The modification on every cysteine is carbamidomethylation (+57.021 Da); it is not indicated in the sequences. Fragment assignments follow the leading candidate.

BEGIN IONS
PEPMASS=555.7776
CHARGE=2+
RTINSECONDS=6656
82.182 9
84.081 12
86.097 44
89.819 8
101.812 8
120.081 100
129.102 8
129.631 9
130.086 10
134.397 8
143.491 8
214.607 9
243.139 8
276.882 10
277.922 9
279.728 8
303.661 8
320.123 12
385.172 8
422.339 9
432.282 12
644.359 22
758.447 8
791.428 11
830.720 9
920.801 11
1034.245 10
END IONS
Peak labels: 432.282 (y4) | 644.359 (y6) | 791.428 (y7) | 320.123 (b3) | 129.102 (y1-H2O) | 130.086 (y1-NH3) | 385.172 (internal-PDTA) | 84.081 (immonium K-NH3) | 86.097 (immonium L/I) | 120.081 (immonium F)
Match: DGFFPDTALK, probability 80%
Precursor neutral mass: 1109.541 Da

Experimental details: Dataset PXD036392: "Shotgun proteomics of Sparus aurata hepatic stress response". The sample is from Sparus aurata. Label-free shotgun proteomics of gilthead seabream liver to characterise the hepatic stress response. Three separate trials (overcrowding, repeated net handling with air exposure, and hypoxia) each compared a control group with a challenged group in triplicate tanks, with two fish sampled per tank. The sample: material: liver; trial: overcrowding; time: 54 days. Peptides were generated by digestion with trypsin. The data come from Q Exactive.